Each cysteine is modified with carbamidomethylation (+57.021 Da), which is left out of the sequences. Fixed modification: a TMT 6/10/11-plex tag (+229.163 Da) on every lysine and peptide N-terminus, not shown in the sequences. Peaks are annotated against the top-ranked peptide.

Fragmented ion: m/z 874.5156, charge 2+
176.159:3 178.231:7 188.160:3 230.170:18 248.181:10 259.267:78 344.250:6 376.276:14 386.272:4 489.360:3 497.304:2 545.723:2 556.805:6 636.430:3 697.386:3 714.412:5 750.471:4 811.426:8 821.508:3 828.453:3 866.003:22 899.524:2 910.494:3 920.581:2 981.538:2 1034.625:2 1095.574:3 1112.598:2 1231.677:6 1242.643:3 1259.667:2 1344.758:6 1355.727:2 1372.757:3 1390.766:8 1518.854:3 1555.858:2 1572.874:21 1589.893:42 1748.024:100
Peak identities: y1+ +K at 376.276 | y2+ +L at 489.360 | y3+ +F at 636.430 | y4+ +N at 750.471 | y5+ +A at 821.508 | y6+ +V at 920.581 | y7+ +N at 1034.625 | b1+ +R at 386.272 | b4+ +QAE at 714.412 | b5+ +N at 828.453 | b8+ +VAN at 1112.598 | b8++ at 556.805 | b9+ +F at 1259.667 | b10+ +L at 1372.757 | y10-H2O+ at 1344.758 | b2-NH3+ at 497.304 | b4-NH3+ at 697.386 | b5-NH3+ at 811.426 | b6-NH3+ at 910.494 | b7-NH3+ at 981.538 | b8-NH3+ at 1095.574 | b9-NH3+ at 1242.643 | b10-NH3+ at 1355.727 | a9+ at 1231.677 | p-NH3++ at 866.003 | p+ at 1748.024 | whole tag at 230.170
First choice: RQAENVANFLK (confidence 99%)
Precursor mass error: +1.1 ppm
Cleavages seen: 8 of 10
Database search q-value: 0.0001
Protein's organism: Bacillus subtilis
Neutral mass: 1747.017 Da

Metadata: Taxon: Bacillus subtilis PY79. Conditions of this sample: strain: PY79; material: mature spores; extract: high pH reversed-phase peptide fraction; fraction: 6. The digesting enzyme was trypsin. Mass spectrometer used: Orbitrap Fusion.